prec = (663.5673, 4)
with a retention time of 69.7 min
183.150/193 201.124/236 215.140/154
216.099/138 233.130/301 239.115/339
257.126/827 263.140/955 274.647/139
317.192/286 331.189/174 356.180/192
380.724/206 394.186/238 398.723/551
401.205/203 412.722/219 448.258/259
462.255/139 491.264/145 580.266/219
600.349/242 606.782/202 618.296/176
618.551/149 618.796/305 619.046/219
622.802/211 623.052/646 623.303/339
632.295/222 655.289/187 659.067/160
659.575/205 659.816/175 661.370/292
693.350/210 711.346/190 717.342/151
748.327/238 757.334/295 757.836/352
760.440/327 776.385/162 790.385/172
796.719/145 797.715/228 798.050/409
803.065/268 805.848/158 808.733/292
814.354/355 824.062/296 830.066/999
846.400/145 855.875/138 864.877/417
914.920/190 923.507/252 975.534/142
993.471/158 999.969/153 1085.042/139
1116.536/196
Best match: YPIEHGIITNWDDM[Oxidation]EKIWHHT (99%)
Calculated mass: 2650.2275 Da; Precursor error: +4.8 ppm; Cleavages seen: 10 of 20; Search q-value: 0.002; Precursor neutral mass: 2650.240 Da; Residues the ladder does not order: I3-I8, W11-D12, D13-K16, H20-T21
Marked peaks: y2+ +HT at 257.126, y3+ +H at 394.186, y4+ +W at 580.266, y5+ +I at 693.350, y9++ at 606.782, y11++ +WD at 757.334, y12++ +N at 814.354, y13++ +T at 864.877, y19+++ at 797.715, y20+++ +P at 830.066, y20++++ at 622.802, b8+ at 923.507, b8++ at 462.255, y2-H2O+ at 239.115, y10-H2O++ at 655.289, y11-H2O++ at 748.327, y12-NH3++ at 805.848, y13-H2O++ at 855.875, b12-H2O++ at 711.346, a2+ at 233.130, precursor-H2O++++ at 659.067, y11++ isotope at 757.836, y19+++ isotope at 798.050

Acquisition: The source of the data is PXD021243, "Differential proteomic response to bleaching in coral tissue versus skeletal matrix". The sample: organism: Montipora capitata; material: skeletal matrix; treatment: non-bleached. Digestion: trypsin. Acquired on Q Exactive with HCD.